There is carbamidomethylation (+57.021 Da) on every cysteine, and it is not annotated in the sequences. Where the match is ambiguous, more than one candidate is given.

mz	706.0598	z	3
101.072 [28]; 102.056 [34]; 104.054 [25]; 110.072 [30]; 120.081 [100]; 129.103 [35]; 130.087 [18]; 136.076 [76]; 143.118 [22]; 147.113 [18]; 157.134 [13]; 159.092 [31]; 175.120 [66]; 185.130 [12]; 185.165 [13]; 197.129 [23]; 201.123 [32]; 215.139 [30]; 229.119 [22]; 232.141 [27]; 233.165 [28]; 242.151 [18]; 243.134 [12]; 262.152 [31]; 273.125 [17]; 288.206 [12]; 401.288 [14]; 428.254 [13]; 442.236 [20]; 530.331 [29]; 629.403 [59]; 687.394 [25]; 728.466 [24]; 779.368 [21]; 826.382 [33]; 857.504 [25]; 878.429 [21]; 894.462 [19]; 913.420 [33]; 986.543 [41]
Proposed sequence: IFQLNALTTQEEVVEILR [secure]
PTMs: none; Theoretical neutral mass: 2115.1576 Da; Mass error: +0.0 ppm; Share of listed intensity explained: 42%; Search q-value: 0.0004
Peak assignments:
- 120.081: F immonium
- 175.120: y1
- 629.403: y5
- 986.543: y8
- 102.056: E immonium
- 530.331: y4
- 233.165: a2
- 101.072: Q immonium
- 857.504: y7
- 687.394: b6
- 728.466: y6
- 401.288: y3
- 288.206: y2

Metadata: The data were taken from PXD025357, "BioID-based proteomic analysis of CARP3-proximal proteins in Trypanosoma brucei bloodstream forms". Species sampled: Trypanosoma brucei. The sample: material: cells; time: bloodstream form. Peptides were produced with trypsin as the protease. Measurements were performed with Q Exactive as the instrument. Peaks come from MaxQuant's processed lists, in which most multiply charged fragments are given as 1+.